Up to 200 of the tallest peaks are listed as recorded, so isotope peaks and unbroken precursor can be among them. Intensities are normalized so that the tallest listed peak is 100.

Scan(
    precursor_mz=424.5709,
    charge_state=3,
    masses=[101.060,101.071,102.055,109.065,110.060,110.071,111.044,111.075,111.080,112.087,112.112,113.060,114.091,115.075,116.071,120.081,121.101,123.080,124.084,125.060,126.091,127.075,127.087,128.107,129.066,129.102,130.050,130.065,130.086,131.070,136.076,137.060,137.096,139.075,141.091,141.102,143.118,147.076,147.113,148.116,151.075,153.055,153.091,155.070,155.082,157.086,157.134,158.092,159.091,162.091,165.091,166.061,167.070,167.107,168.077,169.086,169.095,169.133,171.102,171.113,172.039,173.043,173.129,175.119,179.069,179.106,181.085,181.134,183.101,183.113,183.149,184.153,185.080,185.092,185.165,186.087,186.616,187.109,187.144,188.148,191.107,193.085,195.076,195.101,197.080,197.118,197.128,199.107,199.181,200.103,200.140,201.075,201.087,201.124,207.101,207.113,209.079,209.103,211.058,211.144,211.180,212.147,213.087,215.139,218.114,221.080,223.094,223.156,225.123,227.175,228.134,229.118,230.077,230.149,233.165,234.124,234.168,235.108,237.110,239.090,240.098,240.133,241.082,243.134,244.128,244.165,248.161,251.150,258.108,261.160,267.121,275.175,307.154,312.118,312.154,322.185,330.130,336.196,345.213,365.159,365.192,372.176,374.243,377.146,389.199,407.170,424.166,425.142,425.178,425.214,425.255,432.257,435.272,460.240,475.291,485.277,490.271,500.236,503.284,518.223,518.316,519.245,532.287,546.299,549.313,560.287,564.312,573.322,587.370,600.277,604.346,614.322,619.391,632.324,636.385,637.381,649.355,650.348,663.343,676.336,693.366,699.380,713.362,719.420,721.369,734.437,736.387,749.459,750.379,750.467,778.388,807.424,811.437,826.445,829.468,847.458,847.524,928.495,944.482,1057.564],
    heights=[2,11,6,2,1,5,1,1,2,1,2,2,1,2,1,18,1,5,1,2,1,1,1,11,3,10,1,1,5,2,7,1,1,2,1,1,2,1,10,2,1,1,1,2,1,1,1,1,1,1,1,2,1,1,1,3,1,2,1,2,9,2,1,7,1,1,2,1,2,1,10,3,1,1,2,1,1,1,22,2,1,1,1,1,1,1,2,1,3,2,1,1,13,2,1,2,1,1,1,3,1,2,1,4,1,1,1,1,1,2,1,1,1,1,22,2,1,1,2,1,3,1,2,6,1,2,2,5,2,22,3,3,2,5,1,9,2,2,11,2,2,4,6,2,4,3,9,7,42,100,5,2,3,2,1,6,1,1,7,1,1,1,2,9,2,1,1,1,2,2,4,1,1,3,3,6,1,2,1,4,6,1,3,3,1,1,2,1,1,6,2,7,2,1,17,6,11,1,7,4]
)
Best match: TLLHAYLDPTK (secure, 99%)
Calculated monoisotopic mass: 1270.6921 Da
Backbone bonds with an ion: 9 of 10
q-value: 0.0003
Measured neutral mass: 1270.691 Da
Stretches of unproven order: T1-L2
Fragment assignments: {"110.071": "imm(H)", "111.075": "imm(H) 13C", "116.071": "y2-NH3²⁺", "129.102": "y1-H2O", "130.086": "y1-NH3", "136.076": "imm(Y)", "147.113": "y1", "148.116": "y1 13C", "187.144": "a2", "188.148": "a2 13C", "197.128": "b2-H2O", "215.139": "b2", "230.149": "y2-H2O", "248.161": "y2", "345.213": "y3", "460.240": "y4", "573.322": "y5", "699.380": "b6", "736.387": "y6", "807.424": "y7", "944.482": "y8", "1057.564": "y9"}

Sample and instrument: In terms of species, the sample is from Nicotiana benthamiana. Recorded for this sample: material: leaf nuclear fractions and isolated Cajal bodies; extract: fluorescence-activated sorted nuclei and particles, crosslink reversed; method: label-free, Orbitrap Exploris 480, top20 HCD; pooled peak list. Proteins were subjected to digestion with trypsin. Peaks come from MaxQuant's processed lists, in which most multiply charged fragments are given as 1+.